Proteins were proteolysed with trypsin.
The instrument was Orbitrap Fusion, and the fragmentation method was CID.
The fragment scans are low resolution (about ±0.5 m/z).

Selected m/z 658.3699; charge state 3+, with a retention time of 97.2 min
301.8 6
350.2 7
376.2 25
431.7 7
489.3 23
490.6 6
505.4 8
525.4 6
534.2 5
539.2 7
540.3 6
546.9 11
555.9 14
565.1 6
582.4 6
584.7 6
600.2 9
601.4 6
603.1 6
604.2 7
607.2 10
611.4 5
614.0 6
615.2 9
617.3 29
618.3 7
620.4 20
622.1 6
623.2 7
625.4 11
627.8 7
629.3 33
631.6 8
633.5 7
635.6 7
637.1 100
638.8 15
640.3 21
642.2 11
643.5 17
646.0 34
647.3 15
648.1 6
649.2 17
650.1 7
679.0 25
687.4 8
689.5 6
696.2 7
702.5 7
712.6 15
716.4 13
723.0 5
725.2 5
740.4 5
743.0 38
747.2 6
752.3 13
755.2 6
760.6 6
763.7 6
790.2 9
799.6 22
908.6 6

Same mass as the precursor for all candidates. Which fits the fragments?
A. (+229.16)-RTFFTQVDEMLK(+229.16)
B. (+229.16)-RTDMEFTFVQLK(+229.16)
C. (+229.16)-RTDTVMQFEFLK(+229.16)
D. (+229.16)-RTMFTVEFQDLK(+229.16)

It is B, (+229.16)-RTDMEFTFVQLK(+229.16).

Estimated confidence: 99%
Interpreted peaks:
| m/z | ion |
|---|---|
| 376.2 | y1+ +K(+229.16) |
| 489.3 | y2+ +L |
| 617.3 | y3+ +Q |
| 716.4 | y4+ +V |
| 505.4 | b6++ |
| 555.9 | b7++ +T |
| 629.3 | b8++ +F |
| 679.0 | b9++ +V |
| 743.0 | b10++ +Q |
| 799.6 | b11++ +L |
| 546.9 | b7-H2O++ |
| 618.3 | y3+ iso1 |